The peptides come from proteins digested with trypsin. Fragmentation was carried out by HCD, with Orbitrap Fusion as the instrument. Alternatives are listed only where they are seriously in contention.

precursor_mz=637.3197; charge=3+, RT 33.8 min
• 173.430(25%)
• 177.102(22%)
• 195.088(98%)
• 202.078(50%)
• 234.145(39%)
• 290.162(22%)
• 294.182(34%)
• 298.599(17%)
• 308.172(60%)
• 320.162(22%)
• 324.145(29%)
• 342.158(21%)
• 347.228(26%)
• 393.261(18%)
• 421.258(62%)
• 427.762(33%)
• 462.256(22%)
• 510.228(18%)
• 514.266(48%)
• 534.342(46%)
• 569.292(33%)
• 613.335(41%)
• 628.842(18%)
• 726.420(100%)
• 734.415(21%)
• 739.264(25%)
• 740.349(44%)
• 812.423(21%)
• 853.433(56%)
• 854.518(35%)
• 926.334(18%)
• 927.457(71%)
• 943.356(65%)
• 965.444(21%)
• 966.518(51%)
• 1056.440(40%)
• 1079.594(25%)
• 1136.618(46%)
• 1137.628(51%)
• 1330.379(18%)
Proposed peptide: GFHNNEEDIKLVGYFK (high)
Intensity explained: 39%; Protein match: Calsequestrin (LOC106600326, A0A1S3R5J0); Taxon: Salmo salar; Observed mass: 1908.937 Da; Residues whose order the peaks leave open: G1-F2, N4-D8, G13-Y14, F15-K16
Fragment assignments:
• 173.430(25%) (unknown)
• 177.102(22%) (a2+)
• 195.088(98%) (unknown)
• 202.078(50%) (unknown)
• 234.145(39%) (unknown)
• 290.162(22%) (unknown)
• 294.182(34%) (y2+)
• 298.599(17%) (unknown)
• 308.172(60%) (unknown)
• 320.162(22%) (internal-VGY)
• 324.145(29%) (b3-H2O+)
• 342.158(21%) (b3+)
• 347.228(26%) (unknown)
• 393.261(18%) (unknown)
• 421.258(62%) (unknown)
• 427.762(33%) (y7++)
• 462.256(22%) (unknown)
• 510.228(18%) (unknown)
• 514.266(48%) (y4+)
• 534.342(46%) (unknown)
• 569.292(33%) (y14+++)
• 613.335(41%) (y5+)
• 628.842(18%) (unknown)
• 726.420(100%) (y6+)
• 734.415(21%) (unknown)
• 739.264(25%) (unknown)
• 740.349(44%) (unknown)
• 812.423(21%) (unknown)
• 853.433(56%) (y14++)
• 854.518(35%) (y7+)
• 926.334(18%) (b8-NH3+)
• 927.457(71%) (unknown)
• 943.356(65%) (b8+)
• 965.444(21%) (unknown)
• 966.518(51%) (unknown)
• 1056.440(40%) (b9+)
• 1079.594(25%) (unknown)
• 1136.618(46%) (unknown)
• 1137.628(51%) (unknown)
• 1330.379(18%) (unknown)